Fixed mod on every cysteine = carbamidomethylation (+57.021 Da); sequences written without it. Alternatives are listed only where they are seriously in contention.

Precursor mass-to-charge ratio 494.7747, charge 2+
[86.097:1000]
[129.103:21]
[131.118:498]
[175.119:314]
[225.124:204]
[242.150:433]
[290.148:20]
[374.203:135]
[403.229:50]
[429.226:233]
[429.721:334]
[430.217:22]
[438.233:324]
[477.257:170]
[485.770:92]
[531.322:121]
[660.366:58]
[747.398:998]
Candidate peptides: {"LQSEKIDR": "very high, 99%"}
Monoisotopic mass: 987.5349 Da
Explained intensity: 86%
Bonds covered: 7 of 7
Protein match: D-alanine--D-alanine ligase B (ddlB, Q88N74)
Residues: 65-72
Order not shown by the fragments: none
Peak labels: 86.097 imm L/I; 175.119 y1; 225.124 b2-NH3; 242.150 b2; 290.148 y2; 374.203 y6(2+); 403.229 y3; 429.226 y7-H2O(2+); 429.721 y7-NH3(2+); 438.233 y7(2+); 485.770 precursor-H2O(2+); 531.322 y4; 660.366 y5; 747.398 y6

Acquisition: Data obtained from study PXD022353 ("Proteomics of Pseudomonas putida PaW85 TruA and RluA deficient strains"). Source species: Pseudomonas putida KT2440. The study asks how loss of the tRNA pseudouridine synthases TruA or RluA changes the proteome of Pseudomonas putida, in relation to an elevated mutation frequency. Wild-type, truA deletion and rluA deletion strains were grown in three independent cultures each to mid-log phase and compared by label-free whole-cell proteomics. Sample details: strain: PaW85 (KT2440 isogenic); material: whole cells; genotype: truA deletion; medium: M9 glucose + casamino acids; time: mid-log phase. Cleavage enzyme: trypsin. The mass spectrometer used for acquisition was LTQ Orbitrap XL.